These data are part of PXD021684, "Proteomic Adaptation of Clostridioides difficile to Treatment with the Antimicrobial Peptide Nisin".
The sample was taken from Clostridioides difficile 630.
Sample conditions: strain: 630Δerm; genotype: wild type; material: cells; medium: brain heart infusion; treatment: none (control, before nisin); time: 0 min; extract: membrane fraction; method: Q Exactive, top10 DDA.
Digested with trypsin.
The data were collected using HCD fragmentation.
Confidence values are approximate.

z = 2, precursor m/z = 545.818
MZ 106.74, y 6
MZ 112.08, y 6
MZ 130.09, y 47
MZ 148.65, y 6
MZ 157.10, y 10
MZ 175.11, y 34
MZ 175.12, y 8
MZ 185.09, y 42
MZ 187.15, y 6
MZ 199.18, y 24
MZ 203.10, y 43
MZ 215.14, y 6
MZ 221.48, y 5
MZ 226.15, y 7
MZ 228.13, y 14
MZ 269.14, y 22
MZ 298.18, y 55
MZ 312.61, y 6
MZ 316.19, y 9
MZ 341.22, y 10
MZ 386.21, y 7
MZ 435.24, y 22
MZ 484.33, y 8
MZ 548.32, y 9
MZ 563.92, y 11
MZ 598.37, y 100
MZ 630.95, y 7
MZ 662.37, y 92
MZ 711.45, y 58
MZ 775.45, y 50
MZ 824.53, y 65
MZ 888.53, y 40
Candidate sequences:
1. TTLINLLM[Oxidation]R	0.99
Modified residues: oxidation on M8 | Chemical formula: C47H87N13O14S | Calculated monoisotopic mass: 1089.6216 Da | Bonds covered: 6 of 8 | Organism: Clostridioides difficile | Precursor neutral mass: 1089.621 Da | Order not shown by the fragments: L7-M8
Interpreted peaks:
175.11 → a2
175.12 → y1
185.09 → b2-H2O
187.15 → internal-TL-CO
203.10 → b2
215.14 → internal-TL
228.13 → internal-IN
298.18 → b3-H2O
316.19 → b3
341.22 → internal-LIN
435.24 → y3
548.32 → y4
598.37 → y5-CH4SO
662.37 → y5
711.45 → y6-CH4SO
775.45 → y6
888.53 → y7